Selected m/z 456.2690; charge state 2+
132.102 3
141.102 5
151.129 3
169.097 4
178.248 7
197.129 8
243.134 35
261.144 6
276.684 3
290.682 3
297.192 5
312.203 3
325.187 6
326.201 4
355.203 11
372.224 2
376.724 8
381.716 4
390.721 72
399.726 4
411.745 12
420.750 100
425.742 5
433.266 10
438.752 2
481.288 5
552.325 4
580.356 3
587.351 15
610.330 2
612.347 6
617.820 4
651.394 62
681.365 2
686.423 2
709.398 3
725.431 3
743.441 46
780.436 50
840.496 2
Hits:
1. APGVRAVEL | 0.99
Calculated mass: 910.5236 Da
Cleavages seen: 8 of 8
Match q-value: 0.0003
Protein: E3 ubiquitin-protein ligase RNF114 (RNF114, Q9Y508)
Protein positions: 72-80
Species: Homo sapiens
Matched peaks:
| m/z | ion |
|---|---|
| 132.102 | y1 |
| 261.144 | y2 |
| 587.351 | y5 |
| 686.423 | y6 |
| 743.441 | y7 |
| 372.224 | y7++ |
| 840.496 | y8 |
| 420.750 | y8++ |
| 169.097 | b2 |
| 325.187 | b4 |
| 481.288 | b5 |
| 552.325 | b6 |
| 651.394 | b7 |
| 326.201 | b7++ |
| 780.436 | b8 |
| 390.721 | b8++ |
| 243.134 | y2-H2O |
| 725.431 | y7-H2O |
| 411.745 | y8-H2O++ |
| 381.716 | b8-H2O++ |
| 141.102 | a2 |
| 297.192 | a4 |
| 580.356 | internal-PGVRAV |

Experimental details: Sample source (organism): Homo sapiens. The samples were not digested with a protease. The fragmentation method was CID.